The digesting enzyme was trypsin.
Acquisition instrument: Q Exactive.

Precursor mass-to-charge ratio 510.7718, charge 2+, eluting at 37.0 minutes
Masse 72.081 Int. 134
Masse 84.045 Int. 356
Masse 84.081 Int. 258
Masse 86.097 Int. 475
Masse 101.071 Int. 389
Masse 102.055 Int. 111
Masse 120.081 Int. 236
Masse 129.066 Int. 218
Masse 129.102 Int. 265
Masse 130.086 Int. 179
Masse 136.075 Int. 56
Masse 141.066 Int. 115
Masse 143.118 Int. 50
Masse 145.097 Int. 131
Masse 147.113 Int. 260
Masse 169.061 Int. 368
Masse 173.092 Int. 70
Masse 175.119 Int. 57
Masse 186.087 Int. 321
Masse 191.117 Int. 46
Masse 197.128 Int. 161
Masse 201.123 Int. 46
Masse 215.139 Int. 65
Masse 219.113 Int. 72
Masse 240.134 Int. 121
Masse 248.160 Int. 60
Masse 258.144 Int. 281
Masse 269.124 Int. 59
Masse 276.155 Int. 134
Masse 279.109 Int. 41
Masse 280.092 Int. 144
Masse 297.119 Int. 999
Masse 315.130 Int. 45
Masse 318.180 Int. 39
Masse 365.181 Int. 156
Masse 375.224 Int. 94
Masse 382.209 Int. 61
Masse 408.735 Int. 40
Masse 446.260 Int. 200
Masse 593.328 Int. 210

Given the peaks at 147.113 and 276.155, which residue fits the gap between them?
Here the gap is 129.042, a match for glutamate (E) with its residue mass of 129.043.

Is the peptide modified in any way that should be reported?
No reportable modification.

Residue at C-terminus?
Lysine [K].

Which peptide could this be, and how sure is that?
EGQIFAVEK
Reliability: 0.99

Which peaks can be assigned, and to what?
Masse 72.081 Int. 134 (immonium V)
Masse 84.045 Int. 356 (immonium E-H2O)
Masse 84.081 Int. 258 (immonium K-NH3)
Masse 86.097 Int. 475 (immonium L/I)
Masse 101.071 Int. 389 (immonium Q)
Masse 102.055 Int. 111 (a1)
Masse 120.081 Int. 236 (immonium F)
Masse 129.066 Int. 218 (?)
Masse 129.102 Int. 265 (y1-H2O)
Masse 130.086 Int. 179 (y1-NH3)
Masse 136.075 Int. 56 (?)
Masse 141.066 Int. 115 (?)
Masse 143.118 Int. 50 (?)
Masse 145.097 Int. 131 (?)
Masse 147.113 Int. 260 (y1)
Masse 169.061 Int. 368 (b2-H2O)
Masse 173.092 Int. 70 (?)
Masse 175.119 Int. 57 (?)
Masse 186.087 Int. 321 (internal GQ)
Masse 191.117 Int. 46 (internal FA-CO)
Masse 197.128 Int. 161 (?)
Masse 201.123 Int. 46 (?)
Masse 215.139 Int. 65 (?)
Masse 219.113 Int. 72 (internal FA)
Masse 240.134 Int. 121 (?)
Masse 248.160 Int. 60 (?)
Masse 258.144 Int. 281 (y2-H2O)
Masse 269.124 Int. 59 (?)
Masse 276.155 Int. 134 (y2)
Masse 279.109 Int. 41 (?)
Masse 280.092 Int. 144 (?)
Masse 297.119 Int. 999 (b3-H2O)
Masse 315.130 Int. 45 (b3)
Masse 318.180 Int. 39 (internal FAV)
Masse 365.181 Int. 156 (?)
Masse 375.224 Int. 94 (y3)
Masse 382.209 Int. 61 (?)
Masse 408.735 Int. 40 (y7-H2O++)
Masse 446.260 Int. 200 (y4)
Masse 593.328 Int. 210 (y5)

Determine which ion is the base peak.
The identity of the m/z 297.119 peak is b3-H2O: the first 3 residues (EGQ), charge 1+ after loss of water.

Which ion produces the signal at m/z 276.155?
Identity of m/z 276.155: y2 - the last 2 residues (EK), charge 1+.

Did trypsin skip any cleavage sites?
It has none.

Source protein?
Cobalamin biosynthesis bifunctional protein CbiET (cbiET, O87694), residues 267 to 275; the same sequence is also encoded elsewhere (other genes: 5).